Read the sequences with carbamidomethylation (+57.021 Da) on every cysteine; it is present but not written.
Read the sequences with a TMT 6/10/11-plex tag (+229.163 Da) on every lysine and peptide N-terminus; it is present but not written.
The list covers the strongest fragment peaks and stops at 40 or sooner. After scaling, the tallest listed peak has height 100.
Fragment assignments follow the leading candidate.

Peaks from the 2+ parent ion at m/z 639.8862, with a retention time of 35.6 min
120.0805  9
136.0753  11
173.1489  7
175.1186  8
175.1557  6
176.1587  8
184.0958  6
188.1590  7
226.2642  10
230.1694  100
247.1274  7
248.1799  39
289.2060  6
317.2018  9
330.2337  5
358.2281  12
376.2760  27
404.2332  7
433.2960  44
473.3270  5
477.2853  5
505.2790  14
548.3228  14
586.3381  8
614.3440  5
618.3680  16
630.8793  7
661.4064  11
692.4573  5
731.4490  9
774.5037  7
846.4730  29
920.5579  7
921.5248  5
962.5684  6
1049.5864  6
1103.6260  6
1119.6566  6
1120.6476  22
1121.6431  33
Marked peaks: y1 +K = 376.2760, y2 +G = 433.2960, y3 +D = 548.3228, y4 +L = 661.4064, y7 +STL = 962.5684, b1 +S = 317.2018, b2 +S = 404.2332, b3 +T = 505.2790, b4 +L = 618.3680, b5 +L = 731.4490, b6 +D = 846.4730, a1 = 289.2060, a3 = 477.2853, prec-H2O^2 = 630.8793, cleaved tag = 230.1694
Hits: {"SSTLLDGK": "99%"}
Modifications: only the fixed ones
Calculated monoisotopic mass: 1277.7597 Da
From protein: Kinesin-like protein KIF1B (KIF1B, O60333)
Position in protein: 1090-1097

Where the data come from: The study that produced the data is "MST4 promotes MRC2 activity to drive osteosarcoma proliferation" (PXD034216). The sample originates from Homo sapiens. Enzyme: trypsin. Setup: Orbitrap Fusion, HCD.